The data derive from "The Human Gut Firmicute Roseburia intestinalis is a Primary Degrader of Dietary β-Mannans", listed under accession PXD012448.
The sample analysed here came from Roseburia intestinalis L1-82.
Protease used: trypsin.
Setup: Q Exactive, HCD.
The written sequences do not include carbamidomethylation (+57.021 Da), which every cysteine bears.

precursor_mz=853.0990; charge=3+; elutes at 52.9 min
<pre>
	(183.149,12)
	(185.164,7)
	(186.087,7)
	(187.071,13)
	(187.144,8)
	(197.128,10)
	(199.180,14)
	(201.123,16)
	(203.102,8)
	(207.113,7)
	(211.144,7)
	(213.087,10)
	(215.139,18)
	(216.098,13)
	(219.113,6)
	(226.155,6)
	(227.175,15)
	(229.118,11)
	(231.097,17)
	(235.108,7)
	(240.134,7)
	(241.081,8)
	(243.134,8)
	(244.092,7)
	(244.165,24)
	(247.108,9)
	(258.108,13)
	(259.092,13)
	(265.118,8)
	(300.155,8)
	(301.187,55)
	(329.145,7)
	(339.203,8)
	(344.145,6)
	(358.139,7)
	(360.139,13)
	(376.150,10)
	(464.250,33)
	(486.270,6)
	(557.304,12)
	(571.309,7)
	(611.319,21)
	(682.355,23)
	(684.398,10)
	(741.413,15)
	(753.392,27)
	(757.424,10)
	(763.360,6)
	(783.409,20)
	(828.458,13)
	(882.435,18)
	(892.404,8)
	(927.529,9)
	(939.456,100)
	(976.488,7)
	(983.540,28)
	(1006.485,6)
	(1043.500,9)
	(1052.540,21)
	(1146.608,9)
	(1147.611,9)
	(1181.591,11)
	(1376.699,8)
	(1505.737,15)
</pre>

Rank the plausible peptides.
KVLDDIGIEYTEEIGEAAFYGPK (99%)

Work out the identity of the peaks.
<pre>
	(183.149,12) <?>
	(185.164,7) <?>
	(186.087,7) <?>
	(187.071,13) <internal-GE>
	(187.144,8) <?>
	(197.128,10) <?>
	(199.180,14) <?>
	(201.123,16) <internal-LD-CO>
	(203.102,8) <internal-TE-CO>
	(207.113,7) <?>
	(211.144,7) <b2-NH3>
	(213.087,10) <internal-TE-H2O>
	(215.139,18) <internal-IE-CO>
	(216.098,13) <?>
	(219.113,6) <internal-AF>
	(226.155,6) <y2-H2O>
	(227.175,15) <?>
	(229.118,11) <internal-LD>
	(231.097,17) <internal-TE>
	(235.108,7) <?>
	(240.134,7) <?>
	(241.081,8) <internal-EE-H2O>
	(243.134,8) <internal-IE>
	(244.092,7) <?>
	(244.165,24) <y2>
	(247.108,9) <internal-YT-H2O>
	(258.108,13) <internal-GEA>
	(259.092,13) <internal-EE>
	(265.118,8) <internal-YT>
	(300.155,8) <internal-GIE>
	(301.187,55) <y3>
	(329.145,7) <internal-GEAA>
	(339.203,8) <?>
	(344.145,6) <internal-LDD>
	(358.139,7) <?>
	(360.139,13) <internal-TEE>
	(376.150,10) <?>
	(464.250,33) <y4>
	(486.270,6) <?>
	(557.304,12) <?>
	(571.309,7) <b5>
	(611.319,21) <y5>
	(682.355,23) <y6>
	(684.398,10) <b6>
	(741.413,15) <b7>
	(753.392,27) <y7>
	(757.424,10) <?>
	(763.360,6) <?>
	(783.409,20) <?>
	(828.458,13) <?>
	(882.435,18) <y8>
	(892.404,8) <?>
	(927.529,9) <?>
	(939.456,100) <y9>
	(976.488,7) <?>
	(983.540,28) <b9>
	(1006.485,6) <?>
	(1043.500,9) <?>
	(1052.540,21) <y10>
	(1146.608,9) <b10>
	(1147.611,9) <b10 isotope>
	(1181.591,11) <y11>
	(1376.699,8) <b12>
	(1505.737,15) <b13>
</pre>

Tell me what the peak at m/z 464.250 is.
mz=464.250; ion=y4; description=the last 4 residues (YGPK), charge 1+